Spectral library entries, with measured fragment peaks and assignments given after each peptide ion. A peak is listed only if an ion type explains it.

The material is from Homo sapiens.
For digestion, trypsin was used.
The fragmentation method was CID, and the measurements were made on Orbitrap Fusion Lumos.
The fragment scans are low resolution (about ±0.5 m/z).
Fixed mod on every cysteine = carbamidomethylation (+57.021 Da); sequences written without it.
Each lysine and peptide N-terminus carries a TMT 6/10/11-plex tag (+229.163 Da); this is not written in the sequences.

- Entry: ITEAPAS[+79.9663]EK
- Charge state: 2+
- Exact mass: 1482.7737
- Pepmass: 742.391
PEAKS
315.3/14.2 = a1
343.2/22.5 = b1
376.4/20.4 = y1
444.4/11.3 = b2
505.3/16.3 = y2
573.3/72.8 = b3
616.3/11.6 = a4
644.4/100.0 = b4
733.2/29.2 = p-H2O++
813.3/48.9 = y6-H3PO4
840.3/14.2 = y5
881.4/16.4 = b7-H3PO4
911.4/8.7 = y6
942.4/11.9 = y7-H3PO4
1010.5/15.7 = b8-H3PO4
1043.4/48.0 = y8-H3PO4
END
ID confidence: 99%

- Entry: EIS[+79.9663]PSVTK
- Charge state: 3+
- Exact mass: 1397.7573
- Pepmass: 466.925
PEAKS
288.9/10.4 = y3++
319.9/4.0 = b4-H3PO4++
363.4/8.1 = b5-H3PO4++
376.5/24.8 = y1
381.1/4.3 = y5++
452.9/97.4 = b6-H2O++
463.6/4.6 = b7-H3PO4++
477.5/100.0 = y2
503.3/4.2 = b7-H2O++
541.4/4.3 = b3-H3PO4
558.4/3.1 = y3-H2O
576.4/7.3 = y3
725.5/8.3 = b5-H3PO4
805.4/16.7 = b5-H2O
823.3/7.0 = b5
824.6/3.8 = b6-H3PO4
END
ID confidence: 95%

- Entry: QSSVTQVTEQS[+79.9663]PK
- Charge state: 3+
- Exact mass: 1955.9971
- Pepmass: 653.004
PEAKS
376.2/13.9 = y1
473.2/88.3 = y2
474.3/25.5 = y2 13C
480.5/42.9 = b7++
499.9/39.8 = y6++
521.9/44.7 = b8-H2O++
531.1/37.3 = b8++
586.4/67.2 = b9-H2O++
595.4/17.3 = b9++
631.3/15.2 = b4
640.3/46.0 = y3
694.0/100.0 = b11-H3PO4++
704.3/30.1 = a5 or y10-H2O++
742.6/16.4 = b12-H3PO4++ or b11++
860.3/23.3 = b6
959.4/41.8 = b7
960.5/18.2 = b7 13C
998.5/14.6 = y6
END
ID confidence: 95%

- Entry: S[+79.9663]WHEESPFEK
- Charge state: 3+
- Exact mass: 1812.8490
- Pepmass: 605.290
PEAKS
360.7/9.9 = b3++
419.0/23.7 = y5++
425.4/28.6 = b4++
440.9/40.1 = b5-H3PO4++
484.5/59.3 = b6-H3PO4++
490.0/78.9 = b5++
505.3/53.0 = y2
506.3/15.3 = y2 13C
524.4/93.8 = b6-H2O++
533.4/100.0 = b6++
582.0/13.7 = b7++
599.4/31.4 = p-H2O+++
622.3/9.1 = b3-H3PO4
652.3/34.7 = y3
653.3/13.7 = y3 13C
655.4/15.5 = b8++
671.0/12.7 = b9-H3PO4++
709.6/10.5 = y9++
720.1/31.0 = b9++ or b3
749.4/92.9 = y4
750.4/42.9 = y4 13C
836.4/34.4 = y5
837.5/22.8 = y5 13C
880.3/8.9 = b5-H3PO4
967.3/9.6 = b6-H3PO4
1047.3/18.7 = b6-H2O
1048.4/12.6 = b6-H2O 13C
END
ID confidence: 99%